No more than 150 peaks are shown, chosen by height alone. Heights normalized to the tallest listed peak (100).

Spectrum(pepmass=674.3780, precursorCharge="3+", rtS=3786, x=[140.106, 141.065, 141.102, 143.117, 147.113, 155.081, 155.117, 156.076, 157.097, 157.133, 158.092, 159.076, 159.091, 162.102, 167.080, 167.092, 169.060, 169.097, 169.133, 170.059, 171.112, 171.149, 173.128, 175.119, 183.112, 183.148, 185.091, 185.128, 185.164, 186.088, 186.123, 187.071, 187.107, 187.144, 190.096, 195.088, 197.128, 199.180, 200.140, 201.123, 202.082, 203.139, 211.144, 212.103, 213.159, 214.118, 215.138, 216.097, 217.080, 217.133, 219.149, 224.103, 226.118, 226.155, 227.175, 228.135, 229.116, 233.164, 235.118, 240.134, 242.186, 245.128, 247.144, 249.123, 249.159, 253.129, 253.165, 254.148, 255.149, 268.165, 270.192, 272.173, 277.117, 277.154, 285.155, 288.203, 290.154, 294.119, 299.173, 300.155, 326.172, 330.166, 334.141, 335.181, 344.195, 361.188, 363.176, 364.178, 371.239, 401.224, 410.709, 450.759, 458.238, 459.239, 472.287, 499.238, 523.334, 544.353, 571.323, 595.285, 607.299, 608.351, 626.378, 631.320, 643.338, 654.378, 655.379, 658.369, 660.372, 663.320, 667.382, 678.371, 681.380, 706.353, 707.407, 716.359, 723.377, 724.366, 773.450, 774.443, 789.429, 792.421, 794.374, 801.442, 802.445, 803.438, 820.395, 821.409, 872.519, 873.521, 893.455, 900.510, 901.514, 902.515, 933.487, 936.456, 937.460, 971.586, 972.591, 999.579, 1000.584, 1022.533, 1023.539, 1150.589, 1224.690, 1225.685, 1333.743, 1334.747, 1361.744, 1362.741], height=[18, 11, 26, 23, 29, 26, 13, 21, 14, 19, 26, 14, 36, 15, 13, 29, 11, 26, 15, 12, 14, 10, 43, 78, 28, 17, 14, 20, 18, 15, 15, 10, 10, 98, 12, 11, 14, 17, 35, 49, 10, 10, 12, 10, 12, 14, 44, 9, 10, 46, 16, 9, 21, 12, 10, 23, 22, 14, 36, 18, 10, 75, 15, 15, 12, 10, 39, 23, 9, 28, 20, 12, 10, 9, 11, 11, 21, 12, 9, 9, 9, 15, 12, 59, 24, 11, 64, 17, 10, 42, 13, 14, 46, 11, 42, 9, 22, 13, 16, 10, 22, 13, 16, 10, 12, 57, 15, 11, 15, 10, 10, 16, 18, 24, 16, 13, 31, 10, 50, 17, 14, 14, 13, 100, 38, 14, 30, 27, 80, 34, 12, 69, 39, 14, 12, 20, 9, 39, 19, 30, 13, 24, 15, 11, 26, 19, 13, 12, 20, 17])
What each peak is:
203.139 → y(2)
660.372 → y(6)
1022.533 → y(10)
270.192 → b(2)
523.334 → b(5)
654.378 → b(6)
801.442 → b(7)
401.224 → b(7)++
900.510 → b(8)
450.759 → b(8)++
999.579 → b(9)
1224.690 → b(12)
1361.744 → b(13)
681.380 → b(13)++
803.438 → b(15)++
185.128 → y(2)-H2O
299.173 → y(3)-H2O
300.155 → y(3)-NH3
643.338 → y(6)-NH3
253.165 → b(2)-NH3
175.119 → b(3)-H2O++
626.378 → a(6)
773.450 → a(7)
872.519 → a(8)
971.586 → a(9)
226.118 → int. PAG
254.148 → int. PGV
268.165 → int. VPA
344.195 → int. PFV
361.188 → int. FVN
363.176 → int. PAGH
458.238 → int. PFVN
571.323 → int. PFVNI
607.299 → int. PAGHPF
255.149 → int. PGV M+1
364.178 → int. PAGH M+1
459.239 → int. PFVN M+1
655.379 → b(6) M+1
802.445 → b(7) M+1
873.521 → a(8) M+1
901.514 → b(8) M+1
902.515 → b(8) M+2
972.591 → a(9) M+1
1000.584 → b(9) M+1
1023.539 → y(10) M+1
1225.685 → b(12) M+1
1362.741 → b(13) M+1
Sequence: LRPGVMFVVPAGHPFVNIA
Probability correct: 0.99
Molecular formula: C96H149N25O21S
Monoisotopic mass: 2020.1081 Da
Cleavages seen: 10 of 18
Measured neutral mass: 2020.112 Da
Termini: one end was not made by the enzyme

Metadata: The peptides come from proteins digested with trypsin. The experiment used HCD for fragmentation.